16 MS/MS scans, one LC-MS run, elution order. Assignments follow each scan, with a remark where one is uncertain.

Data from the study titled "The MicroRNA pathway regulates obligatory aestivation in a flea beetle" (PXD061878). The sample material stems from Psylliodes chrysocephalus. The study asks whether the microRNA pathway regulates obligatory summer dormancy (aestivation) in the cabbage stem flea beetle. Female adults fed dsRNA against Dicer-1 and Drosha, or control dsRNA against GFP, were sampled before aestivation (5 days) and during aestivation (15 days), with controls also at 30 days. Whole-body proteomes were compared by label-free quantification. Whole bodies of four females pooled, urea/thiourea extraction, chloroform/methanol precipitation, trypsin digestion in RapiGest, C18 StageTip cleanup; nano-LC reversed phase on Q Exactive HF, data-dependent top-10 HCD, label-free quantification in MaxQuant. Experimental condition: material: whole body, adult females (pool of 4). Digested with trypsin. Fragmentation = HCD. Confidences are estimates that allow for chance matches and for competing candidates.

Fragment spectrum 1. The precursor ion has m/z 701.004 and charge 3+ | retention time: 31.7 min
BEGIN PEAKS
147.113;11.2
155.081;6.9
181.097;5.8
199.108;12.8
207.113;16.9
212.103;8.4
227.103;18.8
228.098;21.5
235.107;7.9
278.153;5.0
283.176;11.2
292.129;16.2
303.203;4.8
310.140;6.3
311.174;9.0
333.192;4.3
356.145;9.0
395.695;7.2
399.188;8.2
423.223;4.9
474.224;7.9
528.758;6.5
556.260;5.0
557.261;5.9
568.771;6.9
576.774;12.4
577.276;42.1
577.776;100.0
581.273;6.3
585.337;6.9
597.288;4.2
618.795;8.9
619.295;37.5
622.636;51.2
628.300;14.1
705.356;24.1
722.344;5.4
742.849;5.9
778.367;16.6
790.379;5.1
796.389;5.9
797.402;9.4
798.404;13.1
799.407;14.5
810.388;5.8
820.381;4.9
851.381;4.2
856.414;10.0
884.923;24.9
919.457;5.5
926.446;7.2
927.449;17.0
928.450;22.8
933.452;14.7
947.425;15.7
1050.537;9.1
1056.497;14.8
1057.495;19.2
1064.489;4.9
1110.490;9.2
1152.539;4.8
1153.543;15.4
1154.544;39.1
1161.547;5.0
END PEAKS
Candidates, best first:
* YAPGGVASGFHHVDPNAFEK picked at isotope +1, 0.99
Molecular formula: C96H134N26O28 | Bonds covered: 12 of 19 | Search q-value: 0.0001 | Observed mass: 2099.990 Da (M+1 peak)
What each peak is:
147.113: y1
207.113: a2
235.107: b2
423.223: y3
528.758: y9++
597.288: y10++
622.636: y18+++
705.356: y6
742.849: y13++
778.367: y14++
820.381: y7
856.414: y16++
884.923: y17++
919.457: y8
933.452: y18++

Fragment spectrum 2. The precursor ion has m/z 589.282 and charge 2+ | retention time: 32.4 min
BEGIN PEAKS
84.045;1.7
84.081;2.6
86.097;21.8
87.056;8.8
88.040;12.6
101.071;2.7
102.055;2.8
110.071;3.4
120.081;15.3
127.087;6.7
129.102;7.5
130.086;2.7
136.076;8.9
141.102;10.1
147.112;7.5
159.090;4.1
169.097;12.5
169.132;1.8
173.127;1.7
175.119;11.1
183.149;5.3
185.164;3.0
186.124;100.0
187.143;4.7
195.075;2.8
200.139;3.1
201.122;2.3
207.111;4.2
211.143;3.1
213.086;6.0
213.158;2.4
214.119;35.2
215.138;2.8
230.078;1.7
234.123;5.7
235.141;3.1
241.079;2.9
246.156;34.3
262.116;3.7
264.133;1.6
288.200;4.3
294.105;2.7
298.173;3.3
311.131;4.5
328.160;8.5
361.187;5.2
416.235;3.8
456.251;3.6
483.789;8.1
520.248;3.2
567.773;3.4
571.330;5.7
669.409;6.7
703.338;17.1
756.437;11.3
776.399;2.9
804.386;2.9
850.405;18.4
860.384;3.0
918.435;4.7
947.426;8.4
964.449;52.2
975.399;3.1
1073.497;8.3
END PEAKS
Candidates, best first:
* NVNFNS(+27.99)LDAR, 0.85
Molecular formula: C49H76N16O18 | Bonds covered: 6 of 9 | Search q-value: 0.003 | Observed mass: 1176.549 Da
What each peak is:
86.097: imm. L/I
87.056: a1
88.040: imm. D
120.081: imm. F
175.119: y1
186.124: a2
214.119: b2
230.078: internal NS(+27.99)
234.123: internal NF-CO
246.156: y2
262.116: internal NF
311.131: b3-NH3
328.160: b3
361.187: y3
456.251: y4-H2O
703.338: y6
850.405: y7
947.426: y8-NH3
964.449: y8

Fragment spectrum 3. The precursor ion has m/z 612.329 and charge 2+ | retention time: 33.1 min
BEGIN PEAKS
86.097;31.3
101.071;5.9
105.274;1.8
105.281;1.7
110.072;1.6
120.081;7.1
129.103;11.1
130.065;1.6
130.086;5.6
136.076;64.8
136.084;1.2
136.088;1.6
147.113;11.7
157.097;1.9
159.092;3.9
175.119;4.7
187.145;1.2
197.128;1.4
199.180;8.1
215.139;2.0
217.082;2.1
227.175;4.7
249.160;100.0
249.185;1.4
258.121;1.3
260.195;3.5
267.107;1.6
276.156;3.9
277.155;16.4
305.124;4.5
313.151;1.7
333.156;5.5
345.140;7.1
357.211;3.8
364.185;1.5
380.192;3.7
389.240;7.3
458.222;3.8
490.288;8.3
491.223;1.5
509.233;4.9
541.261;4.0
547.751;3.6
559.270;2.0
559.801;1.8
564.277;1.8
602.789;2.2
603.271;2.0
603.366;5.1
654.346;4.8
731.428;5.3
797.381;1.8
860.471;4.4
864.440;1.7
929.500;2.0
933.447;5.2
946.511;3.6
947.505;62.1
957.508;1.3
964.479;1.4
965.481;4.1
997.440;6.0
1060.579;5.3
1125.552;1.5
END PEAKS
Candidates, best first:
* YISQ(+0.98)QLTLEK, 0.98
Molecular formula: C55H90N12O19 | Bonds covered: 9 of 9 | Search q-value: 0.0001 | Observed mass: 1222.643 Da
What each peak is:
86.097: imm. L/I
101.071: imm. Q
129.103: y1-H2O
130.086: y1-NH3
136.076: imm. Y
147.113: y1
187.145: internal LT-CO
197.128: internal LT-H2O
215.139: internal LT
217.082: internal SQ(+0.98)
249.160: a2
276.156: y2
277.155: b2
345.140: internal SQ(+0.98)Q
357.211: y6-H2O++
364.185: b3
389.240: y3
458.222: internal ISQ(+0.98)Q
490.288: y4
603.271: b5-H2O
603.366: y5
731.428: y6
860.471: y7
929.500: y8-H2O
947.505: y8
1060.579: y9

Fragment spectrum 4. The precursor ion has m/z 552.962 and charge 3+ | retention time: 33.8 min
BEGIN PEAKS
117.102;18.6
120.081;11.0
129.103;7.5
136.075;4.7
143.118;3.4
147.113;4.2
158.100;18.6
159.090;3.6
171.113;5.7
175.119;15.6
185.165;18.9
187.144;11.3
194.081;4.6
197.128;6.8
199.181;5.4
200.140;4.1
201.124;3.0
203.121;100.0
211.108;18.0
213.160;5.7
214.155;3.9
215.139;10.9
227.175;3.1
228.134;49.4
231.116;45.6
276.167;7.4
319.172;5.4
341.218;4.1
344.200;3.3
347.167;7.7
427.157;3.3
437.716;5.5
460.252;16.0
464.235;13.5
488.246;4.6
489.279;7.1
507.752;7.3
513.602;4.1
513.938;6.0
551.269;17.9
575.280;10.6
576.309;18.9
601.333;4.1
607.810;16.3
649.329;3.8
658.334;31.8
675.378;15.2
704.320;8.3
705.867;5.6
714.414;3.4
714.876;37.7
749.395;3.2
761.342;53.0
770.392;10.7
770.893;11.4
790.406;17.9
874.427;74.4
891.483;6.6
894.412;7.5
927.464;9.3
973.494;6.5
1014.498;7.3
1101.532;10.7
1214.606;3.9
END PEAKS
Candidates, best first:
* VQITLSSHDVSGLSGR picked at isotope +1, 0.99
Molecular formula: C69H118N22O25 | Bonds covered: 12 of 15 | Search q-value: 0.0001 | Observed mass: 1655.864 Da (M+1 peak)
What each peak is:
175.119: y1
200.140: a2
211.108: b2-NH3
228.134: b2
319.172: y3
341.218: b3
427.157: internal SSHD
464.235: y9++
489.279: y5
507.752: y10++
551.269: y11++
576.309: y6
607.810: y12++
649.329: y13-H2O++
658.334: y13++
675.378: y7
705.867: y14-H2O++
714.876: y14++
770.392: y15-NH3++
770.893: y15-NH3++ 13C
790.406: y8
927.464: y9
1014.498: y10
1101.532: y11
1214.606: y12

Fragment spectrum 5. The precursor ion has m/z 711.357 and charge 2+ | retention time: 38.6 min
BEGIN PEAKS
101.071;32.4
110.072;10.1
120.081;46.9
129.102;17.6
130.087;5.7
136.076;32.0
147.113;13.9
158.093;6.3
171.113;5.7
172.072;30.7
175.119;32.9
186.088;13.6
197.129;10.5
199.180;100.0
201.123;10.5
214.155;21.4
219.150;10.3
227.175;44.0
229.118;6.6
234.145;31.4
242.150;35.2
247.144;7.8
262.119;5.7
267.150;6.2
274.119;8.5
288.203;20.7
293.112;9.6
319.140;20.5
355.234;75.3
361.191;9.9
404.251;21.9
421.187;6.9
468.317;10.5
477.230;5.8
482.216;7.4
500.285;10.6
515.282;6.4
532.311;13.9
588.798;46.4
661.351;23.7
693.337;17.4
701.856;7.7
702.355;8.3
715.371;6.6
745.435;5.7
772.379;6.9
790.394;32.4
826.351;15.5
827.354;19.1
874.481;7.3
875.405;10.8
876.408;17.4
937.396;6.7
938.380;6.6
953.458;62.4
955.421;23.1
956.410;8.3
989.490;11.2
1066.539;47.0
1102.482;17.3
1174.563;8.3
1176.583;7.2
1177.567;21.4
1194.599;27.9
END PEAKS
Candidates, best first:
* VFNALC(+57.02)SQPDIR picked at isotope +2, 0.65
* VFN(+0.98)ALC(+57.02)SQPDIR picked at isotope +1, 0.05
A deamidated peptide is hard to tell from a heavier isotope of the unmodified one.
Observed mass: 1420.699 Da (M+2 peak)
What each peak is (first sequence):
101.071: imm. Q
120.081: imm. F
158.093: y1-NH3
175.119: y1
219.150: a2
247.144: b2
288.203: y2
361.191: b3
500.285: y4
715.371: y6
875.405: y7
876.408: y7 13C

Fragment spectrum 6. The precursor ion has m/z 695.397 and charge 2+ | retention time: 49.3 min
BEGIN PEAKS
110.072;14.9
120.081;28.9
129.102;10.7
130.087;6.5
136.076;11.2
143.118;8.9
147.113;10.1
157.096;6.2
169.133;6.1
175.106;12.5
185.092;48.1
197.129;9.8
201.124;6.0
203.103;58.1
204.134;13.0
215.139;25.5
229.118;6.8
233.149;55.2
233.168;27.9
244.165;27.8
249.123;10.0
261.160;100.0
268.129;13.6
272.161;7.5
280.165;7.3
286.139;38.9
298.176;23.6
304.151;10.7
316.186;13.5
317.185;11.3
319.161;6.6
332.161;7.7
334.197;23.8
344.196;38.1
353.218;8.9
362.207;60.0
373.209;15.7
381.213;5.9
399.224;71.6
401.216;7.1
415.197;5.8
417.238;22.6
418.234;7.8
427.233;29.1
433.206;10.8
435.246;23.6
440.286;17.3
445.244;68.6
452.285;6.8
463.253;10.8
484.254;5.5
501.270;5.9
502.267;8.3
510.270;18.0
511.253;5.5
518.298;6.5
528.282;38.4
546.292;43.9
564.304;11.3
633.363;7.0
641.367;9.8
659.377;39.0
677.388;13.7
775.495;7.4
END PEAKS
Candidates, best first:
* LDNNGVTVITTLK picked at isotope +2, 0.35
Observed mass: 1388.779 Da (M+2 peak)
What each peak is:
129.102: y1-H2O
130.087: y1-NH3
147.113: y1
201.124: a2
229.118: b2
775.495: y7

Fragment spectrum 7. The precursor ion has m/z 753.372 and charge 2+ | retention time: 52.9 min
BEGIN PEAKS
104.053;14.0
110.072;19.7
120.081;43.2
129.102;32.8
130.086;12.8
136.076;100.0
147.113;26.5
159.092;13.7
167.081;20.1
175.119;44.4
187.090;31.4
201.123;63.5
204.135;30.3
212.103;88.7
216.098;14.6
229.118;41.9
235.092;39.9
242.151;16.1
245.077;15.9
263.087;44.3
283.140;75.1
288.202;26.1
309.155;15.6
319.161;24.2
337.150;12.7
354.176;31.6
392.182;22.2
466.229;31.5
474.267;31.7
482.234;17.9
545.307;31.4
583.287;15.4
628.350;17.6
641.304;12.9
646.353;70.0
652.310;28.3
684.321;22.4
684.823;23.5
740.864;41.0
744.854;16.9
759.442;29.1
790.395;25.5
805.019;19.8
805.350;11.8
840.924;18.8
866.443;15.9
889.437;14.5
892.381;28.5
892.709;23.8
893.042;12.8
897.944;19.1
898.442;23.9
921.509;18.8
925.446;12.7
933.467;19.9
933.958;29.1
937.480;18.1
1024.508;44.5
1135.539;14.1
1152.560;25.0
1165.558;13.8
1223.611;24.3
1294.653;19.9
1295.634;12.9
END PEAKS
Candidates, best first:
* PNAAQSAITWFDGK, 0.99
Molecular formula: C68H100N18O21 | Bonds covered: 11 of 13 | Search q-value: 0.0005 | Observed mass: 1504.729 Da
What each peak is:
120.081: imm. F
129.102: y1-H2O
130.086: y1-NH3
147.113: y1
159.092: imm. W
204.135: y2
212.103: b2
283.140: b3
319.161: y3
337.150: b4-NH3
354.176: b4
466.229: y4
482.234: b5
652.310: y5
744.854: prec-NH3++
866.443: y7
937.480: y8
1024.508: y9
1135.539: y10-NH3
1152.560: y10
1223.611: y11
1294.653: y12

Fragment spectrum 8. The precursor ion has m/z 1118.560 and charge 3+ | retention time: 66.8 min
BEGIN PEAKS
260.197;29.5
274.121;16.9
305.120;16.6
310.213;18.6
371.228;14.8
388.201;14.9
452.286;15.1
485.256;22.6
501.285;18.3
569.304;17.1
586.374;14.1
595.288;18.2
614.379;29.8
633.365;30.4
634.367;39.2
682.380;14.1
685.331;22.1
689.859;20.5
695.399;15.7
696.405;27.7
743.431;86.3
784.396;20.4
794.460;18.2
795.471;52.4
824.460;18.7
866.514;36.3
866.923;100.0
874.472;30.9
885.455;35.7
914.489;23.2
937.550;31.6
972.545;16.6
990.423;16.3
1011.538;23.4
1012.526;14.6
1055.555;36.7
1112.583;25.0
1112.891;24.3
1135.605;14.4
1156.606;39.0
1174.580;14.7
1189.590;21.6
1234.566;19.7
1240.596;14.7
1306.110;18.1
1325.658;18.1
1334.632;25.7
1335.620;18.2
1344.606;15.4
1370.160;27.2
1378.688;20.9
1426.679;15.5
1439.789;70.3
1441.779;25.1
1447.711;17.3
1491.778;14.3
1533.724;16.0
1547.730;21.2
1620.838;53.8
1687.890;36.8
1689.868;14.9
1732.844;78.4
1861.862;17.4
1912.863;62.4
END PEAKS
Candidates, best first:
* KVC(+57.02)ILGTLSYNELEPSTLC(+57.02)YHMPSGIEIK picked at isotope +1, 0.99
Molecular formula: C148H238N36O46S3 | Bonds covered: 16 of 28 | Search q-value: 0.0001 | Observed mass: 3352.658 Da (M+1 peak)
What each peak is:
260.197: y2
274.121: internal C(+57.02)I
371.228: y3-H2O
388.201: b3
501.285: b4
586.374: a5
614.379: b5
689.859: b12++
743.431: y7
866.923: y15++
874.472: y8
972.545: b9
1011.538: y9
1135.605: b10
1174.580: y10
1234.566: y21++
1334.632: y11
1370.160: y24++
1378.688: b12
1426.679: y25++
1447.711: y12
1491.778: b13
1620.838: b14
1732.844: y15
1861.862: y16

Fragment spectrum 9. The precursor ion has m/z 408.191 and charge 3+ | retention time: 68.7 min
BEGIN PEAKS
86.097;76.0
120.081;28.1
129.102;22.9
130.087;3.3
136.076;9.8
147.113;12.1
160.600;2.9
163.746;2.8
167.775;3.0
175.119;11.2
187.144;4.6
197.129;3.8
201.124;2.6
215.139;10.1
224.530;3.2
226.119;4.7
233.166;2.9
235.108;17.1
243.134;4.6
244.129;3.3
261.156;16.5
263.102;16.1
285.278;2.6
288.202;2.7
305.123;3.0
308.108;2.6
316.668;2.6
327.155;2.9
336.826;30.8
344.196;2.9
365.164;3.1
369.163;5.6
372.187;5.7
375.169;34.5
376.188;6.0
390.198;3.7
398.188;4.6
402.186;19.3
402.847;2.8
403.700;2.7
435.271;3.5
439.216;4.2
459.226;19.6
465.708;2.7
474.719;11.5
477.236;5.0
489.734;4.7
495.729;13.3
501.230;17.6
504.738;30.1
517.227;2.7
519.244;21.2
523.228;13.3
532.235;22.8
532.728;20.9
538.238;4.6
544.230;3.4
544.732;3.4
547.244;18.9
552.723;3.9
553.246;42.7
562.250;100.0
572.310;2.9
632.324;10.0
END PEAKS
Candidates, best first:
* KDSEGLTDDNK picked at isotope +1, 0.65
Observed mass: 1221.551 Da (M+1 peak)
What each peak is:
86.097: imm. L/I
129.102: y1-H2O
130.087: y1-NH3
147.113: y1
226.119: b2-H2O
244.129: b2
261.156: y2
365.164: y10+++
376.188: y3
402.186: prec-NH3+++
517.227: b5
538.238: b10++
547.244: y10++

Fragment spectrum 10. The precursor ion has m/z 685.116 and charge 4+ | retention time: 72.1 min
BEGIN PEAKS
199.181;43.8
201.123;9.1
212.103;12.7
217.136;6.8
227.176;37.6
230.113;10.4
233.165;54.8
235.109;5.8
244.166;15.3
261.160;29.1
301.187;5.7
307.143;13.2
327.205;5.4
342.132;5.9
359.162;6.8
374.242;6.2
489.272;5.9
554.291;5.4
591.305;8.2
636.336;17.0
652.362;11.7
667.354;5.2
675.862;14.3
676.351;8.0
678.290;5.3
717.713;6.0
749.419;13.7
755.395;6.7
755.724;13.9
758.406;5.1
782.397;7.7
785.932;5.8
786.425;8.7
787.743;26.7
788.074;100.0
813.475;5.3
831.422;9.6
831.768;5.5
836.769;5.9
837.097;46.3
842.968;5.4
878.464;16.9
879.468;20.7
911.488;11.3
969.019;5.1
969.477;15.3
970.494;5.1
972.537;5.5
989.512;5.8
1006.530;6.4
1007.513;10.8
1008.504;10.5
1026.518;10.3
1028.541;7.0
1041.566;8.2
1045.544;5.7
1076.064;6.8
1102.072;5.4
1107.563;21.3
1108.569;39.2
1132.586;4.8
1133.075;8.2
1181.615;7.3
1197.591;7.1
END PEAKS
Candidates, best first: unidentified
Observed mass: 2736.435 Da

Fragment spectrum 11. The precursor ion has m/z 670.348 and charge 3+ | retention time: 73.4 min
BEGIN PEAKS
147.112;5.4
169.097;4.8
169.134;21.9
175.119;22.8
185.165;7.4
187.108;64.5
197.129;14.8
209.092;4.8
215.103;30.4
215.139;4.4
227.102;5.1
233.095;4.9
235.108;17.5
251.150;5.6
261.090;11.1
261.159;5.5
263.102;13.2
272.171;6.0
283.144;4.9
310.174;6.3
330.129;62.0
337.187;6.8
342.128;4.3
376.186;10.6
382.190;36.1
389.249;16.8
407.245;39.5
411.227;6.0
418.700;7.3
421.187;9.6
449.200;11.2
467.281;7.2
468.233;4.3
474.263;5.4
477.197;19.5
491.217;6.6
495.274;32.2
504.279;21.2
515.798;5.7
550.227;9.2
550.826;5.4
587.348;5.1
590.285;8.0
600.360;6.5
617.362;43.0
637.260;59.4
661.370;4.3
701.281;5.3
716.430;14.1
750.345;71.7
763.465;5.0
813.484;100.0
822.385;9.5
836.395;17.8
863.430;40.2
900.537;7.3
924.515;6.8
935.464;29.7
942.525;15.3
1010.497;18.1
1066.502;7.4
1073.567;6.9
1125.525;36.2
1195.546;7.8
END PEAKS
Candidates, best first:
* LMHIPEDVMEPVLDTLR picked at isotope +1, 0.99
Molecular formula: C88H146N22O27S2 | Bonds covered: 11 of 16 | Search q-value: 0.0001 | Observed mass: 2008.022 Da (M+1 peak)
What each peak is:
175.119: y1
342.128: internal PED
382.190: b3
389.249: y3
407.245: y7++
418.700: b7++
467.281: a4
468.233: b8++
495.274: b4
504.279: y4
617.362: y5
701.281: internal PEDVME
716.430: y6
813.484: y7
836.395: b7
924.515: y8-H2O
935.464: b8
942.525: y8
1066.502: b9
1073.567: y9
1195.546: b10

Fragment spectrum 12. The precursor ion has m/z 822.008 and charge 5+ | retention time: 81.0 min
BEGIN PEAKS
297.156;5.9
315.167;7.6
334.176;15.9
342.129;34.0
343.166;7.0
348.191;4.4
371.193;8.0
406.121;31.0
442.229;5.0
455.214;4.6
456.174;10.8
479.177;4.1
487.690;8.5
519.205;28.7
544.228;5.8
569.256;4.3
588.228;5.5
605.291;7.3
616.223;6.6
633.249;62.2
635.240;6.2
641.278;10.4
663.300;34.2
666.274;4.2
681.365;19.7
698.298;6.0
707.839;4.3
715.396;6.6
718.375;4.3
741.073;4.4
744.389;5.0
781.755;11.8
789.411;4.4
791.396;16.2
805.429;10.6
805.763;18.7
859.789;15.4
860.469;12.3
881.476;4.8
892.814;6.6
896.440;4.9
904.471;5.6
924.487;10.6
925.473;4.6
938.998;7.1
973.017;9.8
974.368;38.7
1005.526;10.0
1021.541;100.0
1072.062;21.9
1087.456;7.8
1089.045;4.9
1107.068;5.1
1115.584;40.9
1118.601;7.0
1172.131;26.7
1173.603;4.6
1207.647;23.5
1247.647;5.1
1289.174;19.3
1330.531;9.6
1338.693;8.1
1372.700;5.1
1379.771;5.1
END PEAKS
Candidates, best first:
* NC(+57.02)MLNPEDIADGVVYALSTPPHVQVHEITIKPVGEDF picked at isotope +1, 0.99
Molecular formula: C182H282N46O58S2 | Bonds covered: 21 of 36 | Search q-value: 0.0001 | Observed mass: 4105.004 Da (M+1 peak)
What each peak is:
334.176: internal VYA
342.129: internal PED
348.191: internal YAL
371.193: internal DGVV
406.121: b3
455.214: internal PEDI
456.174: internal NPED
519.205: b4
616.223: b5-NH3
633.249: b5
641.278: internal PEDIAD
663.300: y6
681.365: y18+++
781.755: y21+++
791.396: y7
805.429: y22+++
805.763: y22+++ 13C
859.789: y23+++
892.814: y24+++
904.471: y8
924.487: y16++
973.017: y17++
974.368: b8
1005.526: y9
1021.541: y18++
1072.062: y19++
1087.456: b9
1107.068: y20-NH3++
1115.584: y20++
1118.601: y10
1172.131: y21++
1207.647: y22++
1247.647: y11
1289.174: y23++
1330.531: b12
1338.693: y24++

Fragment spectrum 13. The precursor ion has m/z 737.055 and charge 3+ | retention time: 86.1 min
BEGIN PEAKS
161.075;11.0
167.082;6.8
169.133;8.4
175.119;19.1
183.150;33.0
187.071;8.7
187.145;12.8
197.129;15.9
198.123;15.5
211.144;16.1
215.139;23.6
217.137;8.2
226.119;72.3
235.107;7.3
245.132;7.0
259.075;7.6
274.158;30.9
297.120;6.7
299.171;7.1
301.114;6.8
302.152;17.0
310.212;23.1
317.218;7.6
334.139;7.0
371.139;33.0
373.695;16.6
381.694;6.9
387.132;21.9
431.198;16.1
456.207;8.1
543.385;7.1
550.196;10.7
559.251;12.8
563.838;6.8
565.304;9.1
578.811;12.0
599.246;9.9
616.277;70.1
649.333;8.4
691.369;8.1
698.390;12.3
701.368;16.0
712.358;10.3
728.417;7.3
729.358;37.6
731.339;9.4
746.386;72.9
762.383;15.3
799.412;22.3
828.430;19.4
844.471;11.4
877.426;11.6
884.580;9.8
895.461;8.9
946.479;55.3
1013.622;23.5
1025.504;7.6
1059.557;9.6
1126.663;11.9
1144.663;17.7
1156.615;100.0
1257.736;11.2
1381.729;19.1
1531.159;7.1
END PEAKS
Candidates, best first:
* (+57.02)-MIEQGLVPQPIFSFYLNR, 0.75
Observed mass: 2208.143 Da
What each peak is:
161.075: a1
169.133: internal VP-CO
175.119: y1
183.150: internal PI-CO
197.129: internal VP
198.123: internal PQ-CO
211.144: internal PI
226.119: internal PQ
235.107: internal FS
274.158: a2
299.171: internal QGL
302.152: b2
310.212: internal LVP
431.198: b3
559.251: b4
565.304: y4
578.811: y9++
599.246: b5-NH3
616.277: b5
691.369: y11++
701.368: a6
729.358: b6
799.412: y6
828.430: b7
946.479: y7
1059.557: y8
1156.615: y9
1381.729: y11

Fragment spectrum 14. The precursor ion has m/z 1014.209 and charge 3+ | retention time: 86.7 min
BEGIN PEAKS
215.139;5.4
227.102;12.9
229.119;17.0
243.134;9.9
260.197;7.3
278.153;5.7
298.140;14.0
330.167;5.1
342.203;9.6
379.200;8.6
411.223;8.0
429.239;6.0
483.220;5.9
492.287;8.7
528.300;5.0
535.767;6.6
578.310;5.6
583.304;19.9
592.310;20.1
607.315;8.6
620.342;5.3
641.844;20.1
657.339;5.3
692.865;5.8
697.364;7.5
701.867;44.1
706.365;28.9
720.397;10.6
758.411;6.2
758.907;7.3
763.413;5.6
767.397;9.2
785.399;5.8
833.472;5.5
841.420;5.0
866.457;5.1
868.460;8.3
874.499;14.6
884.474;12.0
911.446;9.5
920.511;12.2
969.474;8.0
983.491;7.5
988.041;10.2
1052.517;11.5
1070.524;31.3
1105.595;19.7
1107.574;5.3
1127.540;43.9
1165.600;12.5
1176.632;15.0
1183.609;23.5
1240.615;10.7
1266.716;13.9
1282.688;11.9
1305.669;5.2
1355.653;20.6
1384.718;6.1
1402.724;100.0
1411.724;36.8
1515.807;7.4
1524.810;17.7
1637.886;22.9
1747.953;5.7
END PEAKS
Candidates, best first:
* EVSQLFHGATIVEILPEAGQSILDLTMK picked at isotope +1, 0.90
* EVSLQFHGATIVEILPEAGQSILDLTMK picked at isotope +1, 0.05
The peaks leave doubt about the order of one residue pair.
Molecular formula: C136H223N33O43S | Bonds covered: 19 of 27 | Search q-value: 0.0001 | Observed mass: 3039.605 Da (M+1 peak)
What each peak is (first sequence):
215.139: internal TI
227.102: internal PE
229.119: b2
243.134: internal EI
278.153: y2
298.140: b3-H2O
330.167: internal DLT
342.203: internal IVE
379.200: y3
411.223: internal LPEA
483.220: internal PEAGQ
492.287: y4
535.767: b10++
583.304: b11-H2O++
592.310: b11++
607.315: y5
641.844: b12++
692.865: y13-H2O++
697.364: b13-H2O++
701.867: y13++
706.365: b13++
720.397: y6
758.411: y14++
758.907: y14++ 13C
833.472: y7
841.420: b7
920.511: y8
969.474: b9
1052.517: b10-H2O
1070.524: b10
1105.595: y10
1165.600: b11-H2O
1176.632: y11
1183.609: b11
1282.688: b12
1305.669: y12
1384.718: y13-H2O
1402.724: y13
1411.724: b13
1515.807: y14
1524.810: b14
1637.886: b15

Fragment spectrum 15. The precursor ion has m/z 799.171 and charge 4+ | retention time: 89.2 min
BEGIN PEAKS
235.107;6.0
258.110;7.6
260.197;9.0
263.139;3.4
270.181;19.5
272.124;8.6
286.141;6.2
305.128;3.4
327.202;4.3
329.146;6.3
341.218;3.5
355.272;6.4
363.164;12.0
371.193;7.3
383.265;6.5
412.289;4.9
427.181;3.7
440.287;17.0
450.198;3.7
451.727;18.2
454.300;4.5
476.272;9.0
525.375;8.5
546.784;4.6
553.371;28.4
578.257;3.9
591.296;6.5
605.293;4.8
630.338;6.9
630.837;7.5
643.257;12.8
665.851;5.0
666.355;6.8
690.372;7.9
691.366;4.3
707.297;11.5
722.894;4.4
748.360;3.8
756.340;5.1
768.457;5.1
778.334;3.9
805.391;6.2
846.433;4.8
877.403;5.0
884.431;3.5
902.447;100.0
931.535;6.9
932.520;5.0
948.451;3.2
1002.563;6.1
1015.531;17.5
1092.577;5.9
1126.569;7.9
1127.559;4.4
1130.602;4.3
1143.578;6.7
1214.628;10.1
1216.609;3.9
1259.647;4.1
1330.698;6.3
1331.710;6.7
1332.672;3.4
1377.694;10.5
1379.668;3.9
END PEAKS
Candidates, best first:
* VGIIGISQYAQEALGDVVYAQLPDVDTDLK picked at isotope +3, 0.99
Molecular formula: C143H228N34O48 | Bonds covered: 16 of 29 | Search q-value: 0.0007 | Observed mass: 3192.655 Da (M+3 peak)
What each peak is:
235.107: internal YA
258.110: internal QE
260.197: y2
263.139: internal VY
270.181: b3
272.124: internal GDV
286.141: internal LGD
329.146: internal AQE
341.218: internal GIIG
355.272: a4
363.164: internal QYA
371.193: internal EALG
383.265: b4
412.289: a5
427.181: internal PDVD
440.287: b5
450.198: internal SQYA
451.727: y8++
476.272: y4
525.375: a6
553.371: b6
591.296: y5
643.257: internal PDVDTD
690.372: y6
768.457: b8
805.391: y7
884.431: y8-H2O
902.447: y8
1002.563: b10
1015.531: y9
1126.569: y10-NH3
1214.628: y11
1330.698: b13
1331.710: b13 13C
1377.694: y12

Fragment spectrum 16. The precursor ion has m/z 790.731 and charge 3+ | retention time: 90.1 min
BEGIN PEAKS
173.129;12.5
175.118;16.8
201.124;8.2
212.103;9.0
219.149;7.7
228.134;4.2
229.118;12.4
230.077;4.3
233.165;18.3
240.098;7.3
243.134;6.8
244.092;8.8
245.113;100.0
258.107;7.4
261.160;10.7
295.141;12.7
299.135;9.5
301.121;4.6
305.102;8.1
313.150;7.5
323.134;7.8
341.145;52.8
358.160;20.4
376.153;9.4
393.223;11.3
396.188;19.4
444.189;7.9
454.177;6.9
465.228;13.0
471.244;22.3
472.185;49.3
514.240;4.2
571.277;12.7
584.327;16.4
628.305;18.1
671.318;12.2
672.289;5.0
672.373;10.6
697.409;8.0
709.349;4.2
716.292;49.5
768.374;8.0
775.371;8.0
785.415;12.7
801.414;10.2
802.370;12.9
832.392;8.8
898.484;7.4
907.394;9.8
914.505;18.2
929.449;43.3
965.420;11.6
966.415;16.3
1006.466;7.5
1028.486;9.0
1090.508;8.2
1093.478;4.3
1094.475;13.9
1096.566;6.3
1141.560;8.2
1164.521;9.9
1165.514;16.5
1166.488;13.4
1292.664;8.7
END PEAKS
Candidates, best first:
* LDEILLNGNNITMLVPGGEMPE picked at isotope +1, 0.90
Molecular formula: C102H169N25O35S2 | Bonds covered: 9 of 21 | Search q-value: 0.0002 | Observed mass: 2369.171 Da (M+1 peak)
What each peak is:
201.124: a2
212.103: internal PGG
229.118: b2
244.092: internal GGE
245.113: y2
341.145: internal PGGE
358.160: b3
376.153: y3
471.244: b4
472.185: internal PGGEM
584.327: b5
697.409: b6
716.292: y7
1096.566: b10